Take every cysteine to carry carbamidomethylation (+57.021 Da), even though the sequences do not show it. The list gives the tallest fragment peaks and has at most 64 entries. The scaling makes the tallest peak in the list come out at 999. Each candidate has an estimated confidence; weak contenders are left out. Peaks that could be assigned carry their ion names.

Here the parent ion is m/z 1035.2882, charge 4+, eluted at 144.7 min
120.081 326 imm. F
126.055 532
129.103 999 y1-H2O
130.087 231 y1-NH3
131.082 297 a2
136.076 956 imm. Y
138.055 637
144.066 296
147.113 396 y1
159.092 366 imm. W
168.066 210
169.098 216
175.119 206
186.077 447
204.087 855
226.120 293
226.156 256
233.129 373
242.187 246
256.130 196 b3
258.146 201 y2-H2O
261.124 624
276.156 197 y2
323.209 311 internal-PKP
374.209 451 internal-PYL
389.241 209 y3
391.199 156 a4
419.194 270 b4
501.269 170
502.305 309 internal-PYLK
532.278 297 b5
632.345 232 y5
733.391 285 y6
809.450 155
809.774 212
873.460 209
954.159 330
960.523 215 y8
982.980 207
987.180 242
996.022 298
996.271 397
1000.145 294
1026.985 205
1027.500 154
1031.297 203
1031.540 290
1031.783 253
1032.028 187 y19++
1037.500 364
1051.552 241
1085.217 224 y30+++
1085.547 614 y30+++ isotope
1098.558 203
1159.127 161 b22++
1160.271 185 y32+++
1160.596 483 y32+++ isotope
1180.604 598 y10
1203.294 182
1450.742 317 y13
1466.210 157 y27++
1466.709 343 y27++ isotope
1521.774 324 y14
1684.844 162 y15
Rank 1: SAPYLKPKPPKPGCQAAHFAIGHYAGNVGYNITGWLEK [90%]
Formula: C192H285N51O50S
Calculated monoisotopic mass: 4137.1047 Da
Explained intensity: 52%
Backbone bonds with an ion: 18 of 37
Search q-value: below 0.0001
Order taken from the database: S1-P3, P7-K8, P9-K11, P12-F19, A20-G22, G26-V28, G29-Y30, N31-I32, G34-W35

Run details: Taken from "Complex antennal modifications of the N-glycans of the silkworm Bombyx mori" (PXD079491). Material from Bombyx mori was analysed. Recorded for this sample: extract: HILIC glycopeptide enrichment, trypsin in-solution digest. Enzyme used for proteolysis: trypsin. How were the spectra acquired? On Q Exactive HF, using HCD.